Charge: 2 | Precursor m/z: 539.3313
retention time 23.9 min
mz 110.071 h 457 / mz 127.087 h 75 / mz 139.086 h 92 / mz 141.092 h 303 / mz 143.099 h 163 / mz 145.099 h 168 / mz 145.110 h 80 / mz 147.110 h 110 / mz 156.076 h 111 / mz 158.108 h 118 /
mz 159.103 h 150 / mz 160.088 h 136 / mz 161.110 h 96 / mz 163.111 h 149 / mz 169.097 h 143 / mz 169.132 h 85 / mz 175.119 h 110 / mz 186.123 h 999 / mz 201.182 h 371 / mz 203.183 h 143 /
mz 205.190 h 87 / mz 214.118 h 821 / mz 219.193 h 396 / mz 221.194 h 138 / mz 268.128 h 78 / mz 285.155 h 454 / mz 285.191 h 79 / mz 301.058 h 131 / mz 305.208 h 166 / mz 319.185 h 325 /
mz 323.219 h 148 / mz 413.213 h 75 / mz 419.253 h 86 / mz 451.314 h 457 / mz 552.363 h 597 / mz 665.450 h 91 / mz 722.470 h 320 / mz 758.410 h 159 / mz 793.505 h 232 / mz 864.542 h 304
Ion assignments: y1 (451.314); y2 (552.363); y3 (665.450); y4 (722.470); y5 (793.505); y6 (864.542); b2 (214.118); b3 (285.155); b5 (413.213); b3-NH3 (268.128); a2 (186.123)
Peptide call: NVAAGITK[+304.2054] 0.99
Modifications: an iTRAQ 8-plex tag on K8 | Precursor mass error: -1.5 ppm | Explained intensity: 48% | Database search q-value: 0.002 | Order taken from the database: N1-V2

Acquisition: Species of origin: Penaeus vannamei. Experimental condition: material: hepatopancreas; treatment: white spot syndrome virus infection; time: 12 h post infection. Enzyme used for proteolysis: trypsin. The spectra were recorded on Q Exactive HF.